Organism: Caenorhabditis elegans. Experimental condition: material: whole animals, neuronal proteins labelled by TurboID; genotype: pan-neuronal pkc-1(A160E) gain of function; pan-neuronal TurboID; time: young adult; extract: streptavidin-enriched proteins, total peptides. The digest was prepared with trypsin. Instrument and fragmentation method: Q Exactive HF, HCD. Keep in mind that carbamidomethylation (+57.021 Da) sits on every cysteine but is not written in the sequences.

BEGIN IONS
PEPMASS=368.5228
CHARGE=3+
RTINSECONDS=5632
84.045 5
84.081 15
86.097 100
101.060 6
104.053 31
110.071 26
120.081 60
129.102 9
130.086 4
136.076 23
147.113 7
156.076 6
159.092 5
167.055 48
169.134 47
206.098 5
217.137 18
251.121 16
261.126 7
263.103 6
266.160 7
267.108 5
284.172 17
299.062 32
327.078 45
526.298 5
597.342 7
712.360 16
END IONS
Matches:
  LMFDALEHK (99%)
Elemental formula: C50H78N12O14S | Precursor mass error: -1.4 ppm | Cleavages seen: 4 of 8 | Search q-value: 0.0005 | Protein's organism: Caenorhabditis elegans | Observed mass: 1102.547 Da | Order taken from the database: L1-F3, D4-A5, L6-E7
Peak identities: 84.045 imm. E-H2O, 84.081 imm. K-NH3, 86.097 imm. L/I, 104.053 imm. M, 110.071 imm. H, 120.081 imm. F, 129.102 y1-H2O, 130.086 y1-NH3, 147.113 y1, 217.137 a2, 263.103 FD internal, 266.160 y2-H2O, 267.108 EH internal, 284.172 y2, 526.298 y4, 712.360 y6